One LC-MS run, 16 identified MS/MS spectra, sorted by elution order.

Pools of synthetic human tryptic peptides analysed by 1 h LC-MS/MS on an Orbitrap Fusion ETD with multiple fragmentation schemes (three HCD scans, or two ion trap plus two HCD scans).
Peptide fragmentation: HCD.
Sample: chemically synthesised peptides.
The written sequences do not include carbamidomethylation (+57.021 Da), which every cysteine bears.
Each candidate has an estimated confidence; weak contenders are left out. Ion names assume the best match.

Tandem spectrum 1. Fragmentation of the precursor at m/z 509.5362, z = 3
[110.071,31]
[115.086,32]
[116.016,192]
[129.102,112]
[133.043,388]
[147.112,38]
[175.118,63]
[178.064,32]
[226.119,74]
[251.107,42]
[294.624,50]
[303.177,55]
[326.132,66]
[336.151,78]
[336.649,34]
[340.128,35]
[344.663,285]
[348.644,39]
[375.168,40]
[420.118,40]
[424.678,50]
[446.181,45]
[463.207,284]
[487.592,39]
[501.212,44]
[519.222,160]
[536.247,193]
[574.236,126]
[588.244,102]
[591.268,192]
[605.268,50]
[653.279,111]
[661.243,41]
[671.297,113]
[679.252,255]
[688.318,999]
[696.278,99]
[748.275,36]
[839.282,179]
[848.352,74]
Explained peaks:
m/z 175.118: y1
m/z 303.177: y2
m/z 463.207: y3
m/z 591.268: y4
m/z 688.318: y5
m/z 344.663: y5++
m/z 848.352: y6
m/z 424.678: y6++
m/z 375.168: b3
m/z 519.222: b5
m/z 679.252: b6
m/z 340.128: b6++
m/z 839.282: b7
m/z 446.181: y3-NH3
m/z 574.236: y4-NH3
m/z 671.297: y5-NH3
m/z 336.151: y5-NH3++
m/z 501.212: b5-H2O
m/z 251.107: b5-H2O++
m/z 661.243: b6-H2O
m/z 226.119: int. PQ
m/z 420.118: int. DSGC
m/z 133.043: immonium C(cam)
Peptide: KMDSGCCPQCQR (confidence 99%)
Formula: C56H95N21O21S4

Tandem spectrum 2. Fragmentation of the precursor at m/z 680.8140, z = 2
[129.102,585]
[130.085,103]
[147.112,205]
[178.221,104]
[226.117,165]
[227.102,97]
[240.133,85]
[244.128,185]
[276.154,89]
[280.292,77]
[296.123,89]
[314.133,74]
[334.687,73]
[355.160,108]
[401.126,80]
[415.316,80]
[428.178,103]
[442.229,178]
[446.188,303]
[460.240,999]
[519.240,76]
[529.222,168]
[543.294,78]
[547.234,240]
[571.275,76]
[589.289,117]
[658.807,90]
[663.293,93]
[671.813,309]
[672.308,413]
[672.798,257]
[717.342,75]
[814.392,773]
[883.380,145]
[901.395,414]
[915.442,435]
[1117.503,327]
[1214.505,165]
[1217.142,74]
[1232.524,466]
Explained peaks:
m/z 147.112: y1
m/z 276.154: y2
m/z 460.240: y4
m/z 589.289: y5
m/z 717.342: y6
m/z 814.392: y7
m/z 915.442: y8
m/z 1117.503: y10
m/z 1232.524: y11
m/z 244.128: b2
m/z 446.188: b4
m/z 547.234: b5
m/z 901.395: b8
m/z 1214.505: b11
m/z 129.102: y1-H2O
m/z 130.085: y1-NH3
m/z 442.229: y4-H2O
m/z 571.275: y5-H2O
m/z 226.117: b2-H2O
m/z 227.102: b2-NH3
m/z 314.133: b3-NH3
m/z 428.178: b4-H2O
m/z 529.222: b5-H2O
m/z 883.380: b8-H2O
m/z 519.240: a5
m/z 671.813: p-H2O++
m/z 672.308: p-NH3++
m/z 355.160: int. PQE
Peptide: KDSDTPQEPSEK (confidence 99%)
Formula: C55H89N15O25

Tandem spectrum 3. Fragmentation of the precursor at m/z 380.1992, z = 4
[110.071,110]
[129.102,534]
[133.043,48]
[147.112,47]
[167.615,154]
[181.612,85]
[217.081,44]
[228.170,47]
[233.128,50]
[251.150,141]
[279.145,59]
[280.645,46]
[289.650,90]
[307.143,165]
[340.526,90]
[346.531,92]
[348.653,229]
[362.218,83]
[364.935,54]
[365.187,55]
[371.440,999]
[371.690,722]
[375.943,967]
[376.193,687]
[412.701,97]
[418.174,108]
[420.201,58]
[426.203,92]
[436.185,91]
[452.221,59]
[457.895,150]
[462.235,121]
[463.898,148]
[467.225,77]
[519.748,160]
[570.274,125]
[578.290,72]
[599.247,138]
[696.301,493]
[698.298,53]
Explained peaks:
m/z 147.112: y1
m/z 307.143: y2
m/z 436.185: y3
m/z 599.247: y4
m/z 696.301: y5
m/z 348.653: y5++
m/z 412.701: y6++
m/z 462.235: y7++
m/z 519.748: y8++
m/z 570.274: y9++
m/z 426.203: y10+++
m/z 463.898: y11+++
m/z 457.895: b11+++
m/z 129.102: y1-H2O
m/z 418.174: y3-H2O
m/z 362.218: b3-NH3
m/z 181.612: b3-NH3++
m/z 578.290: b5-NH3
m/z 289.650: b5-NH3++
m/z 375.943: p-NH3++++
m/z 217.081: int. TD
m/z 228.170: int. VK
m/z 251.150: int. IH
m/z 467.225: int. IHTD
m/z 110.071: immonium H
m/z 133.043: immonium C(cam)
m/z 376.193: p-NH3++++ isotope
Peptide: KIHTDVKPYECK (confidence 99%)
Formula: C67H108N18O20S

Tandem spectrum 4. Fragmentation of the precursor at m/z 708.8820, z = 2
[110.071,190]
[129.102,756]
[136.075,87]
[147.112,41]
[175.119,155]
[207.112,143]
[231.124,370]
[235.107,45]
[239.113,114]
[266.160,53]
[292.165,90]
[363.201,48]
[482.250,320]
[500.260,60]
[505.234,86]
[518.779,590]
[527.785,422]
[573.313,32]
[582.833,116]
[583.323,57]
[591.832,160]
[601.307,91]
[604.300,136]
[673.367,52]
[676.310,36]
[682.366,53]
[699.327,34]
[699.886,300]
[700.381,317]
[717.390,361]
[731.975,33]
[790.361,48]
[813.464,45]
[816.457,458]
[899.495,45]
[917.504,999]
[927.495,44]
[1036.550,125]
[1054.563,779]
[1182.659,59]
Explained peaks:
m/z 175.119: y1
m/z 505.234: y4
m/z 604.300: y5
m/z 717.390: y6
m/z 816.457: y7
m/z 917.504: y8
m/z 1054.563: y9
m/z 527.785: y9++
m/z 1182.659: y10
m/z 591.832: y10++
m/z 673.367: y11++
m/z 235.107: b2
m/z 363.201: b3
m/z 500.260: b4
m/z 601.307: b5
m/z 700.381: b6
m/z 813.464: b7
m/z 899.495: y8-H2O
m/z 1036.550: y9-H2O
m/z 518.779: y9-H2O++
m/z 582.833: y10-H2O++
m/z 583.323: y10-NH3++
m/z 482.250: b4-H2O
m/z 682.366: b6-H2O
m/z 207.112: a2
m/z 573.313: a5
m/z 699.886: p-H2O++
m/z 239.113: int. HT
m/z 266.160: int. KH
m/z 292.165: int. YK
m/z 110.071: immonium H
m/z 136.075: immonium Y
Peptide: AYKHTVLVNSER (confidence 99%)
Formula: C62H101N19O19

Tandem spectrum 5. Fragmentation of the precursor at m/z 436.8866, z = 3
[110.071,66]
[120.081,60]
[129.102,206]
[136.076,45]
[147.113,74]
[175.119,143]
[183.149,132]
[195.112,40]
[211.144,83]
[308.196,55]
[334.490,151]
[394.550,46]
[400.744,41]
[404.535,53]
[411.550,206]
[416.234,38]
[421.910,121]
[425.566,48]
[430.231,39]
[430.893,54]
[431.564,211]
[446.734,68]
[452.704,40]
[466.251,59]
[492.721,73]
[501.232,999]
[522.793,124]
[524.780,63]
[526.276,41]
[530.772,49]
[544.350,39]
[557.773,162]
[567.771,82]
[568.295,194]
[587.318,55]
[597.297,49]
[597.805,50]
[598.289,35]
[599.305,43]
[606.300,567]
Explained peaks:
m/z 175.119: y1
m/z 452.704: y8++
m/z 501.232: y9++
m/z 334.490: y9+++
m/z 557.773: y10++
m/z 606.300: y11++
m/z 404.535: y11+++
m/z 195.112: b2
m/z 308.196: b3
m/z 567.771: b11++
m/z 526.276: y4-NH3
m/z 492.721: y9-NH3++
m/z 597.297: y11-H2O++
m/z 183.149: int. PL-CO
m/z 211.144: int. PL
Peptide: PPLPGGSCPRDR (confidence 90%)
Formula: C54H89N19O17S

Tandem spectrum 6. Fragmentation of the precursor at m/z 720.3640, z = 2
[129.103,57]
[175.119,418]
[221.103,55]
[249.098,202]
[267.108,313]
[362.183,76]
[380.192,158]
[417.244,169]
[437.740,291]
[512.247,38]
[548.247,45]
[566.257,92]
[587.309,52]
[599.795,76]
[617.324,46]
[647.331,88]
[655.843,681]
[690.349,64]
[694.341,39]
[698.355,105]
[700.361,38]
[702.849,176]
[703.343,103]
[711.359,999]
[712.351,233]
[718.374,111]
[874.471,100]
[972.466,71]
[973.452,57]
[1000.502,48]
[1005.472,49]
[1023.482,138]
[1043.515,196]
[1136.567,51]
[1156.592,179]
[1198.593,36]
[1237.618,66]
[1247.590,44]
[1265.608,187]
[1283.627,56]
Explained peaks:
m/z 175.119: y1
m/z 417.244: y3
m/z 617.324: y5
m/z 718.374: y6
m/z 874.471: y7
m/z 437.740: y7++
m/z 587.309: y10++
m/z 655.843: y11++
m/z 267.108: b2
m/z 380.192: b3
m/z 566.257: b5
m/z 1023.482: b9
m/z 512.247: b9++
m/z 1136.567: b10
m/z 1265.608: b11
m/z 700.361: y6-H2O
m/z 972.466: y8-NH3
m/z 1043.515: y9-NH3
m/z 1156.592: y10-NH3
m/z 647.331: y11-NH3++
m/z 249.098: b2-H2O
m/z 362.183: b3-H2O
m/z 548.247: b5-H2O
m/z 1005.472: b9-H2O
m/z 1247.590: b11-H2O
m/z 1237.618: a11
m/z 711.359: p-H2O++
Peptide: EHLADRTAELER (confidence 99%)
Formula: C59H98N20O22

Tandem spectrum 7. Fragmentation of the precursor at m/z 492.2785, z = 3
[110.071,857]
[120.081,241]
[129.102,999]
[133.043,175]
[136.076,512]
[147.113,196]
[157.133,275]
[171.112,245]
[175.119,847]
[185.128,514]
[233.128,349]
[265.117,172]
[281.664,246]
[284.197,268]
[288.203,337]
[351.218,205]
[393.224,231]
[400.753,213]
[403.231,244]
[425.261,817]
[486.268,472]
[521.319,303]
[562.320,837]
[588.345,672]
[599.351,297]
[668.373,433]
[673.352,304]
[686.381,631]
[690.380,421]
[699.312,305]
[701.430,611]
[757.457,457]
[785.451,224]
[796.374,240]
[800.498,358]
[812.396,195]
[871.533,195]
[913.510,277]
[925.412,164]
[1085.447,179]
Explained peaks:
m/z 175.119: y1
m/z 288.203: y2
m/z 425.261: y3
m/z 562.320: y4
m/z 281.664: y4++
m/z 690.380: y5
m/z 486.268: b4
m/z 599.351: b5
m/z 686.381: b6
m/z 785.451: b7
m/z 913.510: b8
m/z 673.352: y5-NH3
m/z 668.373: b6-H2O
m/z 757.457: a7
m/z 110.071: immonium H
Peptide: ERSILSVQHHIR (confidence 99%)
Formula: C63H107N23O18

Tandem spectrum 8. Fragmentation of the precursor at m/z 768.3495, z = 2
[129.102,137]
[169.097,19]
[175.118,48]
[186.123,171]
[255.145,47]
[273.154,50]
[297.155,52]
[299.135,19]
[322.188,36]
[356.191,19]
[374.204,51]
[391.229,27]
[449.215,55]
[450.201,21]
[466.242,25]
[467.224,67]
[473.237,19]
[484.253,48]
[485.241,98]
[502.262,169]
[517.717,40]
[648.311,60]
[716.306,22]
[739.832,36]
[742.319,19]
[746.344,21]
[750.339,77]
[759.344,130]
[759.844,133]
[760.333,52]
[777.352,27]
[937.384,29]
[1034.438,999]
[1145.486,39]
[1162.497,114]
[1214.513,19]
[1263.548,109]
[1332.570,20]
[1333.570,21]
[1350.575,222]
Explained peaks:
m/z 175.118: y1
m/z 322.188: y2
m/z 648.311: y4
m/z 777.352: y5
m/z 937.384: y6
m/z 1034.438: y7
m/z 517.717: y7++
m/z 1162.497: y8
m/z 1263.548: y9
m/z 1350.575: y10
m/z 739.832: y11++
m/z 186.123: b2
m/z 273.154: b3
m/z 374.204: b4
m/z 502.262: b5
m/z 759.344: b7
m/z 1214.513: b10
m/z 760.333: y5-NH3
m/z 1332.570: y10-H2O
m/z 169.097: b2-NH3
m/z 255.145: b3-H2O
m/z 356.191: b4-H2O
m/z 484.253: b5-H2O
m/z 742.319: b7-NH3
m/z 759.844: p-NH3++
m/z 1333.570: y10-H2O isotope
Peptide: GKSTQPCEYYFR (confidence 99%)
Formula: C68H98N18O21S

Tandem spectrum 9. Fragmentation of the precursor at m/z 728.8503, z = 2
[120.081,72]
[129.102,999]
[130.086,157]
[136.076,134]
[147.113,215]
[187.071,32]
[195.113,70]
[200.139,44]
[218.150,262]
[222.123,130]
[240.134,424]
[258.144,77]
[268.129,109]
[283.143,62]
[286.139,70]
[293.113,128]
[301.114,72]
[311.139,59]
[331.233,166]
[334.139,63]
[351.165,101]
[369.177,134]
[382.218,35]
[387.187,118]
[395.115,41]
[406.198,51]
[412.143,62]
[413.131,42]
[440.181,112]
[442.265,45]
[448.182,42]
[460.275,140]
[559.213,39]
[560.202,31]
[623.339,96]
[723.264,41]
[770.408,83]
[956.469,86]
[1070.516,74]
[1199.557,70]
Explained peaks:
m/z 147.113: y1
m/z 218.150: y2
m/z 331.233: y3
m/z 460.275: y4
m/z 623.339: y5
m/z 770.408: y6
m/z 956.469: y8
m/z 1070.516: y9
m/z 1199.557: y10
m/z 258.144: b2
m/z 387.187: b3
m/z 129.102: y1-H2O
m/z 130.086: y1-NH3
m/z 200.139: y2-H2O
m/z 442.265: y4-H2O
m/z 240.134: b2-H2O
m/z 369.177: b3-H2O
m/z 187.071: int. GE
m/z 283.143: int. FY-CO
m/z 293.113: int. YE
m/z 301.114: int. ENG
m/z 311.139: int. FY
m/z 334.139: int. GEF
m/z 406.198: int. YEL
m/z 440.181: int. EFY
m/z 448.182: int. NGEF
m/z 120.081: immonium F
m/z 136.076: immonium Y
Peptide: EKENGEFYELAK (confidence 99%)
Formula: C65H97N15O23

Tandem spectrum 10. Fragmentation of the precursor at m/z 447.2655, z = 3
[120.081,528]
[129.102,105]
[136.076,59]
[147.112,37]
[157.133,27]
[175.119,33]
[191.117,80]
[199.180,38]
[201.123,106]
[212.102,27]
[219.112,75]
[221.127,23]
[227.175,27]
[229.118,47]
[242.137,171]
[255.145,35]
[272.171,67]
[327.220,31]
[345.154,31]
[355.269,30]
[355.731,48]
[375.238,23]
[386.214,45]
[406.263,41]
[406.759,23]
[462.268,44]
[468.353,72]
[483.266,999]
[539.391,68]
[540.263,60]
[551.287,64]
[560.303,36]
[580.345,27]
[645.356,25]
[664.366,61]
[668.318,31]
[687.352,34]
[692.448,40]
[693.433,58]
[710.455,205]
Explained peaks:
m/z 175.119: y1
m/z 272.171: y2
m/z 386.214: y3
m/z 483.266: y4
m/z 242.137: y4++
m/z 687.352: y6
m/z 355.269: b3
m/z 468.353: b4
m/z 539.391: b5
m/z 327.220: b6++
m/z 710.455: b7
m/z 355.731: b7++
m/z 255.145: y2-NH3
m/z 692.448: b7-H2O
m/z 693.433: b7-NH3
m/z 199.180: int. II-CO
m/z 212.102: int. PN
m/z 227.175: int. II
m/z 120.081: immonium F
Peptide: KIIIANGFPNPR (confidence 99%)
Formula: C62H102N18O15

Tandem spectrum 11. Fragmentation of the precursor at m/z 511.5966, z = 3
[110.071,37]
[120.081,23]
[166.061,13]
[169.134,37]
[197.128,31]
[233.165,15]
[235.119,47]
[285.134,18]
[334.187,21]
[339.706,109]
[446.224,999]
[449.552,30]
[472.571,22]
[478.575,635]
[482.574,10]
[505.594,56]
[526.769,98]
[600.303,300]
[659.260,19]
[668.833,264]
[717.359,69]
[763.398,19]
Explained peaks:
m/z 339.706: y5++
m/z 526.769: y8++
m/z 600.303: y9++
m/z 668.833: y10++
m/z 446.224: y10+++
m/z 717.359: y11++
m/z 478.575: y11+++
m/z 197.128: b2
m/z 334.187: b3
m/z 169.134: a2
m/z 505.594: p-H2O+++
m/z 110.071: immonium H
m/z 120.081: immonium F
Peptide: VPHFMQDLARYR (confidence 90%)
Formula: C69H105N21O17S

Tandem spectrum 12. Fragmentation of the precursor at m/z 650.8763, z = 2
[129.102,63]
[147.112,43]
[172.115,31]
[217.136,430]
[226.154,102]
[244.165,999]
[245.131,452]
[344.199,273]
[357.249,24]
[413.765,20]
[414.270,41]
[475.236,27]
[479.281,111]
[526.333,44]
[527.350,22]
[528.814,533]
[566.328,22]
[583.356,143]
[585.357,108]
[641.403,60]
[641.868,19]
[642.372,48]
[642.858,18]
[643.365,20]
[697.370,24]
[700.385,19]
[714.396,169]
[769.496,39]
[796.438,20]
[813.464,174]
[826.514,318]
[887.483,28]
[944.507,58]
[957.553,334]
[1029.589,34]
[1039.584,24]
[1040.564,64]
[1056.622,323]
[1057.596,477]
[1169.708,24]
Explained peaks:
m/z 147.112: y1
m/z 244.165: y2
m/z 357.249: y3
m/z 414.270: y4
m/z 527.350: y5
m/z 641.403: y6
m/z 769.496: y7
m/z 826.514: y8
m/z 413.765: y8++
m/z 957.553: y9
m/z 479.281: y9++
m/z 1056.622: y10
m/z 528.814: y10++
m/z 1169.708: y11
m/z 585.357: y11++
m/z 245.131: b2
m/z 344.199: b3
m/z 475.236: b4
m/z 887.483: b8
m/z 944.507: b9
m/z 1057.596: b10
m/z 129.102: y1-H2O
m/z 226.154: y2-H2O
m/z 1039.584: b10-H2O
m/z 1040.564: b10-NH3
m/z 217.136: a2
m/z 1029.589: a10
m/z 641.868: p-H2O++
Peptide: MIVMGKNLGIPK (confidence 99%)
Formula: C58H105N15O14S2

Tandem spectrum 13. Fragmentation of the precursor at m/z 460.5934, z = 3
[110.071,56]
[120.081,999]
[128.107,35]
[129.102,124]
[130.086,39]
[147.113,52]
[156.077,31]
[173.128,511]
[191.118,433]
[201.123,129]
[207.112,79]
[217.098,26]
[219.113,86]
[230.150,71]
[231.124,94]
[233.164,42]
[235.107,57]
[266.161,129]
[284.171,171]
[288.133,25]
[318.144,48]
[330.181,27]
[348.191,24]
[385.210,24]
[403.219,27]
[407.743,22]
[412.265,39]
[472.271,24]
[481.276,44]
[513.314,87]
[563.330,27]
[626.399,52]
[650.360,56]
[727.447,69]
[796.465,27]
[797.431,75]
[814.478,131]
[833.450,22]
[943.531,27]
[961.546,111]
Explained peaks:
m/z 147.113: y1
m/z 284.171: y2
m/z 412.265: y3
m/z 513.314: y4
m/z 626.399: y5
m/z 727.447: y6
m/z 814.478: y7
m/z 407.743: y7++
m/z 961.546: y8
m/z 481.276: y8++
m/z 219.113: b2
m/z 129.102: y1-H2O
m/z 130.086: y1-NH3
m/z 266.161: y2-H2O
m/z 796.465: y7-H2O
m/z 943.531: y8-H2O
m/z 472.271: y8-H2O++
m/z 288.133: b3-H2O
m/z 191.118: a2
m/z 173.128: int. SI-CO
m/z 201.123: int. SI
m/z 207.112: int. FS-CO
m/z 217.098: int. FS-H2O
m/z 230.150: int. TK
m/z 235.107: int. FS
m/z 330.181: int. FSI-H2O
m/z 348.191: int. FSI
m/z 403.219: int. STLT
m/z 110.071: immonium H
m/z 120.081: immonium F
Peptide: AFSIFSTLTKHK (confidence 99%)
Formula: C65H102N16O17

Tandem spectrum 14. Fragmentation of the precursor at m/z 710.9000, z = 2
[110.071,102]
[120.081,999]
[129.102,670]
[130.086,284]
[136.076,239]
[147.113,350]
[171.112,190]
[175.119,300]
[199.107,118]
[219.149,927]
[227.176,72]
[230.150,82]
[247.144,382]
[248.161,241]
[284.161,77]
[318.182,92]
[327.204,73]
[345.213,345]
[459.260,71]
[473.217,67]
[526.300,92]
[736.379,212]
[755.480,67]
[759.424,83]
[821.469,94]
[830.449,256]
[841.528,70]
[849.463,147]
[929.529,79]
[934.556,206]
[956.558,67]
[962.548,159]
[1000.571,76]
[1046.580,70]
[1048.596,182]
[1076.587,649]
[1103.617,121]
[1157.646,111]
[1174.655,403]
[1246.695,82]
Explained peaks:
m/z 147.113: y1
m/z 248.161: y2
m/z 345.213: y3
m/z 459.260: y4
m/z 841.528: y7
m/z 956.558: y8
m/z 1103.617: y9
m/z 1174.655: y10
m/z 247.144: b2
m/z 318.182: b3
m/z 736.379: b6
m/z 849.463: b7
m/z 962.548: b8
m/z 1076.587: b9
m/z 129.102: y1-H2O
m/z 130.086: y1-NH3
m/z 230.150: y2-H2O
m/z 327.204: y3-H2O
m/z 1157.646: y10-NH3
m/z 219.149: a2
m/z 821.469: a7
m/z 934.556: a8
m/z 1048.596: a9
m/z 171.112: int. VA
m/z 199.107: int. PT
m/z 227.176: int. II
m/z 120.081: immonium F
Peptide: FVAFDRIINPTK (confidence 99%)
Formula: C67H105N17O17

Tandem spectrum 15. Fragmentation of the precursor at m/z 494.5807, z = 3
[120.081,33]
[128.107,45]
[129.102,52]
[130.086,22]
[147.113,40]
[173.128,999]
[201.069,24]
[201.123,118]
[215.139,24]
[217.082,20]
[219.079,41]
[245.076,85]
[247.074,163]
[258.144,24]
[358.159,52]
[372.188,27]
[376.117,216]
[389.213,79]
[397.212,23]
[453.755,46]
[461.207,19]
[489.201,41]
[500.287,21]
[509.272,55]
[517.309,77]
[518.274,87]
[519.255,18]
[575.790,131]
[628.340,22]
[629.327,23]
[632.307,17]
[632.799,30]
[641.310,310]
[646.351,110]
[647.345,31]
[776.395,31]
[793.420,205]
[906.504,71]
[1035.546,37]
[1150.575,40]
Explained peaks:
m/z 147.113: y1
m/z 389.213: y3
m/z 517.309: y4
m/z 646.351: y5
m/z 793.420: y6
m/z 397.212: y6++
m/z 906.504: y7
m/z 453.755: y7++
m/z 1035.546: y8
m/z 518.274: y8++
m/z 1150.575: y9
m/z 575.790: y9++
m/z 641.310: y10++
m/z 201.123: b2
m/z 129.102: y1-H2O
m/z 130.086: y1-NH3
m/z 258.144: y2-NH3
m/z 372.188: y3-NH3
m/z 500.287: y4-NH3
m/z 628.340: y5-H2O
m/z 629.327: y5-NH3
m/z 776.395: y6-NH3
m/z 509.272: y8-H2O++
m/z 632.307: y10-H2O++
m/z 632.799: y10-NH3++
m/z 173.128: a2
m/z 217.082: int. DE-CO
m/z 219.079: int. MD-CO
m/z 245.076: int. DE
m/z 247.074: int. MD
m/z 358.159: int. DEL
m/z 376.117: int. MDE
m/z 489.201: int. IMDE
m/z 519.255: int. FEKN
m/z 120.081: immonium F
Peptide: SIMDELFEKNQK (confidence 99%)
Formula: C64H104N16O22S

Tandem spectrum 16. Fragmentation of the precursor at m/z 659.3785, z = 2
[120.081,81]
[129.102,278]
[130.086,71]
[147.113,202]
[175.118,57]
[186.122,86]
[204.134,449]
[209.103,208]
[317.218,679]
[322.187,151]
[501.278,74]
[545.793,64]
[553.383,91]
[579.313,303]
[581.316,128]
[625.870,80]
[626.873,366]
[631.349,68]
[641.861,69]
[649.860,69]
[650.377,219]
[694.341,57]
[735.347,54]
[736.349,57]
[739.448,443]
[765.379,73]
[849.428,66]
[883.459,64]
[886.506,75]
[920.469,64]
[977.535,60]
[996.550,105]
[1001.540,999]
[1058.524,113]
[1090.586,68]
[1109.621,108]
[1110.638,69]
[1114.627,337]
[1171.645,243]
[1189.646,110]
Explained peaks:
m/z 147.113: y1
m/z 204.134: y2
m/z 317.218: y3
m/z 579.313: y5
m/z 694.341: y6
m/z 765.379: y7
m/z 977.535: y9
m/z 553.383: b5
m/z 739.448: b7
m/z 886.506: b8
m/z 1001.540: b9
m/z 501.278: b9++
m/z 1114.627: b10
m/z 1171.645: b11
m/z 129.102: y1-H2O
m/z 130.086: y1-NH3
m/z 186.122: y2-H2O
m/z 650.377: p-H2O++
m/z 120.081: immonium F
Peptide: ALRLVADFDLGK (confidence 99%)
Formula: C60H100N16O17